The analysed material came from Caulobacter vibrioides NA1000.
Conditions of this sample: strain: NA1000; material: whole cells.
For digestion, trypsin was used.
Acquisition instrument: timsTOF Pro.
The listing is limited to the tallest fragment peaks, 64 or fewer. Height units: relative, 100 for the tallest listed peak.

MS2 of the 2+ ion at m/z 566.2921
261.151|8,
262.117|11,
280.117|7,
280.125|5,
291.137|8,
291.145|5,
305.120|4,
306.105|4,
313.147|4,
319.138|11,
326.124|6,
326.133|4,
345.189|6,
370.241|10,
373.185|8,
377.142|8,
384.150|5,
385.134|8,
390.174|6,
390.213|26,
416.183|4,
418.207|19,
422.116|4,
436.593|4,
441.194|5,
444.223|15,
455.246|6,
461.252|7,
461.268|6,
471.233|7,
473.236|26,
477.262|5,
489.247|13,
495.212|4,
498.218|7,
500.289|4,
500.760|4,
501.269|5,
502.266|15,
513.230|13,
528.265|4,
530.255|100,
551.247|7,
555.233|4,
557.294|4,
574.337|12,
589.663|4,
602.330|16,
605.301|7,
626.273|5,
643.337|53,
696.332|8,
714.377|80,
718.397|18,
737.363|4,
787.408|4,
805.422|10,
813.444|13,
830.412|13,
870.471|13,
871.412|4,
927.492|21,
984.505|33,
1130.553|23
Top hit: FGGGVALGPDNK
Confidence in the match: 99%
Formula: C50H78N14O16; Precursor error: -2.1 ppm; Matched intensity: 64%; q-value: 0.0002; Protein: Beta-barrel assembly machine (BAM) protein BamB (bamB, A0A0H3C8T6); Organism: Caulobacter vibrioides; Stretches of unproven order: P9-D10, N11-K12
Fragment ions:
261.15 y2
262.12 b3
291.15 a4
319.14 b4
384.15 int GPDN
390.21 a5
418.21 b5
455.25 y10-H2O^2
461.25 a6
471.23 b6-H2O
473.24 y4
489.25 b6
513.23 y5-NH3
530.26 y5
557.29 prec-H2O^2
574.34 a7
602.33 b7
643.34 y6
714.38 y7
813.44 y8
870.47 y9
927.49 y10
984.51 y11